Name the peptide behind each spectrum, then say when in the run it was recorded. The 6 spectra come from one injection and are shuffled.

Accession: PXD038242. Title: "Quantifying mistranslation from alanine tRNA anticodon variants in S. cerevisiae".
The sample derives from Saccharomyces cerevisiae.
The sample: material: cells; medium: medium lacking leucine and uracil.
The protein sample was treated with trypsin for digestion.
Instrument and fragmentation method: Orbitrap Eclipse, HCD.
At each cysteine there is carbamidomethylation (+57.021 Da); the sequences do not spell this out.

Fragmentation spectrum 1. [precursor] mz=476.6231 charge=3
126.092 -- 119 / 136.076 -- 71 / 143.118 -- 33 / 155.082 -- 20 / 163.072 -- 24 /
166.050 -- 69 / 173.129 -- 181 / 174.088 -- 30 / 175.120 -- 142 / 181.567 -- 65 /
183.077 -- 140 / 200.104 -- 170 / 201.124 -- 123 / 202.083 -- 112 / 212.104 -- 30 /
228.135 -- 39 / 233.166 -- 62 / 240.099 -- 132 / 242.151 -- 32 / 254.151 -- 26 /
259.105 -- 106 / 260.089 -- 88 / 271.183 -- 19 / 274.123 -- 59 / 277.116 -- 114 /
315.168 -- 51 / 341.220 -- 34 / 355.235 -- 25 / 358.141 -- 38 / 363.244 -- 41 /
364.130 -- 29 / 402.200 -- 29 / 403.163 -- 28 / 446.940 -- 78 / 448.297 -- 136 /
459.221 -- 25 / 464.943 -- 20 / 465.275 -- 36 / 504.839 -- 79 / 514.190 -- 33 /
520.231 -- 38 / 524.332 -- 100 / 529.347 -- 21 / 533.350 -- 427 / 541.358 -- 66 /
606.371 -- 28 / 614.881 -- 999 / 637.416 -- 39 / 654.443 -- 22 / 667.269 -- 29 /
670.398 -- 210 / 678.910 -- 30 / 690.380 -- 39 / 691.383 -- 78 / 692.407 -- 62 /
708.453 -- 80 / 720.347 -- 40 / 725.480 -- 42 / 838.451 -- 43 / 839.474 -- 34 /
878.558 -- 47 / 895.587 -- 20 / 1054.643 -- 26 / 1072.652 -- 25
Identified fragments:
* 126.092 = immonium K(ac)-17
* 136.076 = immonium Y
* 143.118 = immonium K(ac)
* 175.120 = y1
* 183.077 = b2-17
* 200.104 = b2
* 242.151 = int. K(ac)A
* 271.183 = y4(2+)
* 341.220 = int. GIK(ac)
* 355.235 = int. IK(ac)A
* 363.244 = y6(2+)
* 403.163 = b4-17
* 448.297 = y7(2+)
* 504.839 = y8(2+)
* 524.332 = y4-17
* 533.350 = y9(2+)
* 541.358 = y4
* 606.371 = y10-17(2+)
* 614.881 = y10(2+)
* 637.416 = y5-17
* 654.443 = y5
* 670.398 = y11-17(2+)
* 678.910 = y11(2+)
* 708.453 = y6-17
* 725.480 = y6
* 878.558 = y7-17
* 895.587 = y7
Proposed peptide: AQYGIK(ac)ALPIRR
Estimated confidence: high
RT (min): 48.4

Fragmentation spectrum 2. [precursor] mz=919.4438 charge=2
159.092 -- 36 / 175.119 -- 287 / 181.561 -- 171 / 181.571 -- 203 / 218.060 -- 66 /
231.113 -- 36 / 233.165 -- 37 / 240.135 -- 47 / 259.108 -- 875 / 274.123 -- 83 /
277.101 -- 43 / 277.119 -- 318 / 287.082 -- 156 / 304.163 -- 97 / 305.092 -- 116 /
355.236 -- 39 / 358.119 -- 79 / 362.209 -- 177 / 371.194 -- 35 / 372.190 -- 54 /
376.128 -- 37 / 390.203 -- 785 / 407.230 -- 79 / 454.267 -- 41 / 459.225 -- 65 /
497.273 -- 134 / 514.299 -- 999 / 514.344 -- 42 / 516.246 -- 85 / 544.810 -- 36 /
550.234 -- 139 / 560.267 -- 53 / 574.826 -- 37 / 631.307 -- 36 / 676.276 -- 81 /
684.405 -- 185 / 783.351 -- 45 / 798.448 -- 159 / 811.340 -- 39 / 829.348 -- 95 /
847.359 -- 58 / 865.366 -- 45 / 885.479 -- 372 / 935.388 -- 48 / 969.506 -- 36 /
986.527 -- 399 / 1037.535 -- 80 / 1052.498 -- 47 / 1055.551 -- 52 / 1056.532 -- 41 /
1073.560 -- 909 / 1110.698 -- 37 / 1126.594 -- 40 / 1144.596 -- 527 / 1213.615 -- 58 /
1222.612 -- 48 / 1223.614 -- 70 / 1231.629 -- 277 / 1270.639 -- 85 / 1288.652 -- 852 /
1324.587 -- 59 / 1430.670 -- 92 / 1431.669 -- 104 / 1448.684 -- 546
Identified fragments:
* 175.119 = y1
* 218.060 = int. CG
* 259.108 = b2-18
* 274.123 = int. LC
* 277.119 = b2
* 287.082 = int. CGS-18
* 304.163 = y2
* 305.092 = int. CGS
* 362.209 = a3
* 372.190 = b3-18
* 376.128 = int. CGSA
* 390.203 = b3
* 497.273 = y4-17
* 514.299 = y4
* 550.234 = b4
* 676.276 = b6-18
* 684.405 = y5
* 798.448 = y6
* 885.479 = y7
* 935.388 = b9-18
* 969.506 = y8-17
* 986.527 = y8
* 1055.551 = y9-18
* 1056.532 = y9-17
* 1073.560 = y9
* 1126.594 = y10-18
* 1144.596 = y10
* 1213.615 = y11-18
* 1231.629 = y11
* 1270.639 = y12-18
* 1288.652 = y12
* 1324.587 = b12
* 1430.670 = y13-18
* 1431.669 = y13-17
* 1448.684 = y13
Proposed peptide: (ac)-SFLCGSASTSNK(ac)PIER
Estimated confidence: high
RT (min): 61.4

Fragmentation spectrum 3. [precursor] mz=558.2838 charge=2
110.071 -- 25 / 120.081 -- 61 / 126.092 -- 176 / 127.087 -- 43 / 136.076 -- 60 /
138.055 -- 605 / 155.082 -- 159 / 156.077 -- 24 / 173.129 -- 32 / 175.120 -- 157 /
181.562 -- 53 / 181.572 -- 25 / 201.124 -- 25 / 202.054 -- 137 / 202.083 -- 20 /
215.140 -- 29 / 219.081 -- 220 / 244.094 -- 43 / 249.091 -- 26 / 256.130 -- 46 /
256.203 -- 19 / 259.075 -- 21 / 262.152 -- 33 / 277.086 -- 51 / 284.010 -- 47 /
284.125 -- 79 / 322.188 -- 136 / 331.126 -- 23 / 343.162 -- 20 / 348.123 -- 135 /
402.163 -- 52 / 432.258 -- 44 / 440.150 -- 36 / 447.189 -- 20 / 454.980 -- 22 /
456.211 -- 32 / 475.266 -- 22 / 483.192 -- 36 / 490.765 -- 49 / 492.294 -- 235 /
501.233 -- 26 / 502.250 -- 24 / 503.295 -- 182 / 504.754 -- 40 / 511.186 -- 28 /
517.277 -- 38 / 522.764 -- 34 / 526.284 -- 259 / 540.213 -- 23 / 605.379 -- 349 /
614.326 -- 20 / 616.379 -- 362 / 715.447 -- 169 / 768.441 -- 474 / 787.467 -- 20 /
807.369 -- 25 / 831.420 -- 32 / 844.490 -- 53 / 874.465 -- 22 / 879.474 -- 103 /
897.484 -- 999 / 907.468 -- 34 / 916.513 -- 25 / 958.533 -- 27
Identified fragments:
* 120.081 = immonium F
* 126.092 = immonium K(ac)-17
* 136.076 = immonium Y
* 155.082 = b2-64
* 175.120 = y1
* 219.081 = b2
* 249.091 = int. M(ox)E-28
* 259.075 = int. M(ox)E-18
* 277.086 = int. M(ox)E
* 284.125 = b3-64
* 322.188 = y2
* 348.123 = b3
* 440.150 = int. M(ox)EY
* 447.189 = b4-64
* 475.266 = y3-17
* 483.192 = a4
* 490.765 = y7-64(2+)
* 492.294 = y3
* 511.186 = b4
* 522.764 = y7(2+)
* 526.284 = precursor-64(2+)
* 605.379 = y4
* 768.441 = y5
* 879.474 = y6-18
* 897.484 = y6
Proposed peptide: AM(ox)EYLK(ac)FR
Estimated confidence: high
RT (min): 45.9

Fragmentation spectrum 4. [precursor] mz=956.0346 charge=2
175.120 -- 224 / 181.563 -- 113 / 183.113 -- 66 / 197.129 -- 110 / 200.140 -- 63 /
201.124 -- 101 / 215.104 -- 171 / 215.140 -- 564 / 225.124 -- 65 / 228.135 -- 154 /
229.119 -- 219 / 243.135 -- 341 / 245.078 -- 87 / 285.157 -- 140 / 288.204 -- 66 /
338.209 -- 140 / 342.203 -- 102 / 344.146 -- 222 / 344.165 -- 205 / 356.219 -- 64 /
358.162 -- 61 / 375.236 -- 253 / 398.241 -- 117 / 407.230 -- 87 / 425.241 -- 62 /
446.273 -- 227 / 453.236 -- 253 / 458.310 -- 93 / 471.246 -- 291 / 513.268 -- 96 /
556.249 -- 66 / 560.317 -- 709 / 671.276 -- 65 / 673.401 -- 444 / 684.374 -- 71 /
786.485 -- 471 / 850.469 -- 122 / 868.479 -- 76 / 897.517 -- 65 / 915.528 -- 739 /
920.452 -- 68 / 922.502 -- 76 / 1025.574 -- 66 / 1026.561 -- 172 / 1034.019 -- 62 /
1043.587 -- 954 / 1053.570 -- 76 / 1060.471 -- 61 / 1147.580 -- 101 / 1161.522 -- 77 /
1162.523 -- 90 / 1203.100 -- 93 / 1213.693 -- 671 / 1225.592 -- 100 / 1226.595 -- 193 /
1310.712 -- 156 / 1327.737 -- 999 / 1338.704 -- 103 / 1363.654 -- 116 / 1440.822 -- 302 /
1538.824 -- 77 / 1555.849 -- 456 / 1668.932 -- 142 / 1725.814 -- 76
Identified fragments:
* 175.120 = y1
* 183.113 = int. SI-18
* 200.140 = int. LN-28
* 201.124 = int. SI
* 215.140 = a2
* 225.124 = b2-18
* 228.135 = int. LN
* 229.119 = int. LD
* 243.135 = b2
* 285.157 = int. NK(ac)
* 288.204 = y2
* 338.209 = b3-18
* 342.203 = int. ILD
* 356.219 = b3
* 375.236 = y3
* 398.241 = int. LNK(ac)
* 446.273 = y4
* 453.236 = b4-18
* 471.246 = b4
* 513.268 = int. DLNK(ac)
* 560.317 = y5
* 673.401 = y6
* 786.485 = y7
* 850.469 = b7-18
* 868.479 = b7
* 897.517 = y8-18
* 915.528 = y8
* 1025.574 = y9-18
* 1026.561 = y9-17
* 1043.587 = y9
* 1213.693 = y10
* 1310.712 = y11-17
* 1327.737 = y11
* 1440.822 = y12
* 1538.824 = y13-17
* 1555.849 = y13
* 1668.932 = y14
Proposed peptide: EILDLNK(ac)QELINASIR
Estimated confidence: high
RT (min): 79.5

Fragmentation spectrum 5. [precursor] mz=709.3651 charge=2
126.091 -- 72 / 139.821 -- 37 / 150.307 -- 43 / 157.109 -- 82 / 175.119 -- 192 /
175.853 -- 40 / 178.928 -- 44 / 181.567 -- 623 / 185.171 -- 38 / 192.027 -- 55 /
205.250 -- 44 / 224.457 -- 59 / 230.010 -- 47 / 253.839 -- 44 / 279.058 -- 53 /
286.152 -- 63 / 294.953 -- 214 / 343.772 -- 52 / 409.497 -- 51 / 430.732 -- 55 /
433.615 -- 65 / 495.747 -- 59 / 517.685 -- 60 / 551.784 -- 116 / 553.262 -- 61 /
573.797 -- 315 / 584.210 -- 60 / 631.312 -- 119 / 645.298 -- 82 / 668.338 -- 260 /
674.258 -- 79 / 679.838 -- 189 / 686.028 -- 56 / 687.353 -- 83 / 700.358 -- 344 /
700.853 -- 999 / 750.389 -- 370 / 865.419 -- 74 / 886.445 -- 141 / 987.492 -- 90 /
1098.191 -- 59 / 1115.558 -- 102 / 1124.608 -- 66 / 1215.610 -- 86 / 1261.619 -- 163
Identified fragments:
* 126.091 = immonium K(ac)-17
* 157.109 = y1-18
* 175.119 = y1
* 286.152 = y2-17
* 631.312 = y10(2+)
* 668.338 = b5
* 700.358 = precursor-18(2+)
* 700.853 = precursor-17(2+)
* 750.389 = y6
* 865.419 = y7
* 886.445 = b7
* 987.492 = b8
* 1115.558 = b9
* 1261.619 = y10
Proposed peptide: RPK(ac)EDAFTQQR
Estimated confidence: high
RT (min): 19.6

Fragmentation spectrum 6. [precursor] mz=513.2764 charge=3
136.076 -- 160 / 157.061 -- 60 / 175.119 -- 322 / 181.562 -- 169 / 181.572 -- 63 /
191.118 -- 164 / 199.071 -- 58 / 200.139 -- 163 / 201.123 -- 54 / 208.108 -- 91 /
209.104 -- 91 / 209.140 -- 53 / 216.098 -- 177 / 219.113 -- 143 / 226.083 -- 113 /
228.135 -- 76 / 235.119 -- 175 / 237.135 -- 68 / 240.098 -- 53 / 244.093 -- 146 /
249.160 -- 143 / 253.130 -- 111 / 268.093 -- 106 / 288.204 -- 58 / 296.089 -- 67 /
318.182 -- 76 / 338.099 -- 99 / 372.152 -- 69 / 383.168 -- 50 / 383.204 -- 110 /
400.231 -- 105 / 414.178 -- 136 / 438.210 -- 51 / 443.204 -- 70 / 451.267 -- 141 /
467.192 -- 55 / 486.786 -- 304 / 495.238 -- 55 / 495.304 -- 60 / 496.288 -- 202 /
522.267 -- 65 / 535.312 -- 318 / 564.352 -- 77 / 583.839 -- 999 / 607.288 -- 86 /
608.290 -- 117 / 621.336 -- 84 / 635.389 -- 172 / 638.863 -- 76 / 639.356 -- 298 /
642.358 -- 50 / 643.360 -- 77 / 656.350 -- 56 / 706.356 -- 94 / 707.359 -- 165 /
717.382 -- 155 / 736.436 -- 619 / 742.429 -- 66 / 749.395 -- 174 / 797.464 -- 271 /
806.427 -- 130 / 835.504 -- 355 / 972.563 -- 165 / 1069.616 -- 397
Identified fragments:
* 136.076 = immonium Y
* 175.119 = y1
* 201.123 = int. VT
* 209.140 = int. HV-28
* 216.098 = a2
* 226.083 = b2-18
* 235.119 = int. PH
* 237.135 = int. HV
* 244.093 = b2
* 288.204 = y2
* 372.152 = b3
* 451.267 = y3
* 486.786 = y8(2+)
* 535.312 = y9(2+)
* 564.352 = y4
* 583.839 = y10(2+)
* 635.389 = y5
* 638.863 = y11-18(2+)
* 639.356 = y11-17(2+)
* 736.436 = y6
* 835.504 = y7
* 972.563 = y8
* 1069.616 = y9
Proposed peptide: NEQPPHVTALYLR
Estimated confidence: high
RT (min): 45.2